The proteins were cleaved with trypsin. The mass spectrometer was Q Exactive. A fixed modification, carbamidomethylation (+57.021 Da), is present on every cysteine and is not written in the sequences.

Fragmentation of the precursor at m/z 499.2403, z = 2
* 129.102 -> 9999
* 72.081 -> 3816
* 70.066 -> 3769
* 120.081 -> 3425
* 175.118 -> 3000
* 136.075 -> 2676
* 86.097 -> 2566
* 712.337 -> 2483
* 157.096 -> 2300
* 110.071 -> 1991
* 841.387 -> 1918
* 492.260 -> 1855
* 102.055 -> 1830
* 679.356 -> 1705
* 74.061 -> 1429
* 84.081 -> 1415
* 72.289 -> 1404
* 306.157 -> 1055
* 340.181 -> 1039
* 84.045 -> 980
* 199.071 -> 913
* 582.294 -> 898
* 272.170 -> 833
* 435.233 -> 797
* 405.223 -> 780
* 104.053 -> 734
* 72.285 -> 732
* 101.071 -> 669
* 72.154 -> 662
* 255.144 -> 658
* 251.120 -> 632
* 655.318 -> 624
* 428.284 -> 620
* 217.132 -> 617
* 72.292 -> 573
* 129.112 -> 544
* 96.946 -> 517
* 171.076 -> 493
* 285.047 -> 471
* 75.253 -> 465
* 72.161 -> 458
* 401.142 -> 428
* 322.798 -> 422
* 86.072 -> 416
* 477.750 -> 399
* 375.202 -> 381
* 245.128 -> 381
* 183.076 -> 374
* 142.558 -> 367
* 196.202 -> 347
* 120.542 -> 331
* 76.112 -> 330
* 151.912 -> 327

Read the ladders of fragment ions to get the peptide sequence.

Precursor (2+) at m/z 499.2403: neutral mass 996.466 Da.

y-ion ladder, read starting at the C-terminus, from H2O plus a proton (19.018):
y1 175.118: +156.100 = R
y2 306.157: +131.039 = M
y3 405.223: +99.066 = V
y4 492.260: +87.037 = S
y5 655.318: +163.058 = Y
y6 712.337: +57.019 = G
y7 841.387: +129.050 = E
From: last y ion; to: whole peptide (MH+); difference: 156.09 = a gap (could be R, or G + V, in either order)

Together the steps give <gap 156.09>EGYSVMR, with each open stretch written as its mass.

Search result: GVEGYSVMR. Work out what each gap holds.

156.09 = GV (calculated 156.090)
Calculated mass 996.470 Da; observed 996.466 Da.

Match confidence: confident
Identified fragments: 175.118 [y(1) +R]; 306.157 [y(2) +M]; 405.223 [y(3) +V]; 492.260 [y(4) +S]; 655.318 [y(5) +Y]; 712.337 [y(6) +G]; 841.387 [y(7) +E]; 157.096 [b(2) +GV]; 129.102 [a(2)]; 72.081 [immonium V]; 84.045 [immonium E-H2O]; 102.055 [immonium E]; 104.053 [immonium M]; 129.112 [immonium R]; 136.075 [immonium Y]